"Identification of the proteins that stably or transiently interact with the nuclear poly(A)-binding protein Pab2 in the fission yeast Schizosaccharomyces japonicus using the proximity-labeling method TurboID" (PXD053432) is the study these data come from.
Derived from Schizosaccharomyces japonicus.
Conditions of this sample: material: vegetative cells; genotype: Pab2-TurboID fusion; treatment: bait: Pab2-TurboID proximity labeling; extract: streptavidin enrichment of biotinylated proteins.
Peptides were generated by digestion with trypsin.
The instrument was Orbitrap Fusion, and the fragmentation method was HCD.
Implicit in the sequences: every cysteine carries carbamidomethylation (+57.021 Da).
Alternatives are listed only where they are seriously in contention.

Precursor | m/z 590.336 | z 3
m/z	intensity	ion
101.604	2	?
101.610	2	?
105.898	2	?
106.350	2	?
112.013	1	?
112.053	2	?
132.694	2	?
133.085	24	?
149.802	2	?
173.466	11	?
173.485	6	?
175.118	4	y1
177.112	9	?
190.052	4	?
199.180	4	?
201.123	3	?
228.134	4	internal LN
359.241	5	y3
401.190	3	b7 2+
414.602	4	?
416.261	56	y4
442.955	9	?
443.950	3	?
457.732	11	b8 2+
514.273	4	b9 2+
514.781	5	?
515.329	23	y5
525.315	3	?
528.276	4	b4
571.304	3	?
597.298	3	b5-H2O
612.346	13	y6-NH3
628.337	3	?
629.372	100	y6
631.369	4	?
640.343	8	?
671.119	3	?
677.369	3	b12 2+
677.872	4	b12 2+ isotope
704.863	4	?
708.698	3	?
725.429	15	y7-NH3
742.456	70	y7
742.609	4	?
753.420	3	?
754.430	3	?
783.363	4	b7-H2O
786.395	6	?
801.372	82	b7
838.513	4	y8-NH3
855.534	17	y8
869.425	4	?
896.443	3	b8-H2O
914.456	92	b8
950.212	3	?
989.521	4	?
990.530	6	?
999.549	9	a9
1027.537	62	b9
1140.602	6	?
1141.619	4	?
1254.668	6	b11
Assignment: ERLESADLLLNVGALR (99%)
Molecular formula: C76H133N23O25 | Monoisotopic mass: 1767.9843 Da | Matched intensity: 78% | Backbone bonds with an ion: 9 of 15 | Order not shown by the fragments: E1-E4, S5-D7, A14-L15